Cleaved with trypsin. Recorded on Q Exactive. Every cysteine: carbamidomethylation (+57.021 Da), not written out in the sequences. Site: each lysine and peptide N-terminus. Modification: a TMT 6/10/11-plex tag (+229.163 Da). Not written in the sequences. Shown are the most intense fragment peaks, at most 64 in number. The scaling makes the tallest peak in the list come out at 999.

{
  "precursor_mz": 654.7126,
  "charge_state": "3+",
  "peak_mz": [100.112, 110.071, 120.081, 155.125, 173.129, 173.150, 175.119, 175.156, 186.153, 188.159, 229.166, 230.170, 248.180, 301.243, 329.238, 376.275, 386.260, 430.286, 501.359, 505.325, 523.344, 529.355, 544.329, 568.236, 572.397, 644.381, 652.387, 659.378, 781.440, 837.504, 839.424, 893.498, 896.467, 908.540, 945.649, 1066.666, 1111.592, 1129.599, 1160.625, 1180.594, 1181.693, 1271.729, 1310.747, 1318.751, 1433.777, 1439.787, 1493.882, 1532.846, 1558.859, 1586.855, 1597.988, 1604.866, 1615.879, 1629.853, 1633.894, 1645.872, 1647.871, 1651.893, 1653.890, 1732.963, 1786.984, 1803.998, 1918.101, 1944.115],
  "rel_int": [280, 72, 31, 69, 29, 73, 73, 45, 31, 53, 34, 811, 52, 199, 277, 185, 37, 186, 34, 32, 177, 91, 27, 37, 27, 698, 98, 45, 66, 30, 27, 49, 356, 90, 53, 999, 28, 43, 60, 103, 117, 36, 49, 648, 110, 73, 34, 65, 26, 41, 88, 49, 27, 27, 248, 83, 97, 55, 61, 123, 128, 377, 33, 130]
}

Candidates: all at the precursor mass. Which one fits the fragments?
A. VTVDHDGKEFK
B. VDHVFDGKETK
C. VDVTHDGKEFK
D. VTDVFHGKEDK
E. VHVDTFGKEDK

Answer: A, VTVDHDGKEFK. Matched b and y ion counts: 19 for A, 4 for B, 15 for C, 8 for D and 6 for E.

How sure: 99%
Fragment ions:
1066.666 y(5)
230.170 whole tag
644.381 b(4)
1318.751 y(7)
896.467 b(6)
329.238 b(1)
1633.894 y(10)
301.243 a(1)
430.286 b(2)
376.275 y(1)
523.344 y(2)
1181.693 y(6)
1433.777 y(8)
652.387 y(3)
529.355 b(3)
1439.787 b(9)
110.071 immonium H
781.440 b(5)
1532.846 y(9)
1310.747 b(8)
1586.855 b(10)
501.359 a(3)
505.325 y(4)²⁺
120.081 immonium F
1615.879 y(10)-H2O
544.329 internal GKE
1558.859 a(10)